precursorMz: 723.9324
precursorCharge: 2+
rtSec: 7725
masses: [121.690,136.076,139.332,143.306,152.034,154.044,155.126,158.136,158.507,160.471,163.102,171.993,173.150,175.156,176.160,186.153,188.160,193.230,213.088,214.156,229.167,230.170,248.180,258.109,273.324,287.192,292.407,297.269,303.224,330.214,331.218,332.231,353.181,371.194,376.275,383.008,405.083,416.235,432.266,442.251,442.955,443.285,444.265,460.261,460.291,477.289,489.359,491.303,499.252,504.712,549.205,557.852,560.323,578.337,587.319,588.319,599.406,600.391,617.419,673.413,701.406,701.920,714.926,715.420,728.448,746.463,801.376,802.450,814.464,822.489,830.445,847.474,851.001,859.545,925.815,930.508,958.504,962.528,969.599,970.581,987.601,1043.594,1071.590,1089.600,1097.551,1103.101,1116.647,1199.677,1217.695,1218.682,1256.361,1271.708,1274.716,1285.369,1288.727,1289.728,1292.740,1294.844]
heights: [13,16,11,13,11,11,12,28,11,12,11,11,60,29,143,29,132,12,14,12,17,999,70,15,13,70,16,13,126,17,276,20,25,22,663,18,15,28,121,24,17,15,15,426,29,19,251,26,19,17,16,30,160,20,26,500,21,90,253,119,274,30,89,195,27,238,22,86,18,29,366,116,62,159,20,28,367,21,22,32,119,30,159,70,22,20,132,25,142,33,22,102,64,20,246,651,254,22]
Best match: [TMT6plex]-TEQLEQLK[TMT6plex], 99%
PTMs: a TMT 6/10/11-plex tag on the N-terminus and a TMT 6/10/11-plex tag on K8
Molecular formula: C58[13C]8H113N13[15N]2O20
Bonds covered: 7 of 7
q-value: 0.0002
From protein: Calcium-binding and coiled-coil domain-containing protein 2 (CALCOCO2, Q13137)
Protein positions: 255-262
Precursor neutral mass: 1445.850 Da
Annotated peaks: 376.275 y1; 489.359 y2; 617.419 y3; 746.463 y4; 859.545 y5; 987.601 y6; 1116.647 y7; 331.218 b1; 460.261 b2; 588.319 b3; 701.406 b4; 830.445 b5; 958.504 b6; 1071.590 b7; 599.406 y3-H2O; 600.391 y3-NH3; 728.448 y4-H2O; 969.599 y6-H2O; 970.581 y6-NH3; 442.251 b2-H2O; 303.224 a1; 432.266 a2; 560.323 a3; 673.413 a4; 802.450 a5; 930.508 a6; 1043.594 a7; 714.926 precursor-H2O^2+; 715.420 precursor-NH3^2+; 258.109 internal EQ; 353.181 internal EQL-H2O; 371.194 internal EQL; 499.252 internal QLEQ; 230.170 intact tag

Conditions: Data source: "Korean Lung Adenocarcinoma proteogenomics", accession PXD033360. The biological source of the sample is Homo sapiens. Sample details: material: lung tissue; clinical group: never-smoker lung adenocarcinoma without EGFR or ALK alteration; extract: tryptic peptides, high-pH reversed-phase fraction, global proteome; fraction: 13. Proteolytic enzyme: trypsin. Tandem mass spectra were obtained on Q Exactive by means of HCD fragmentation.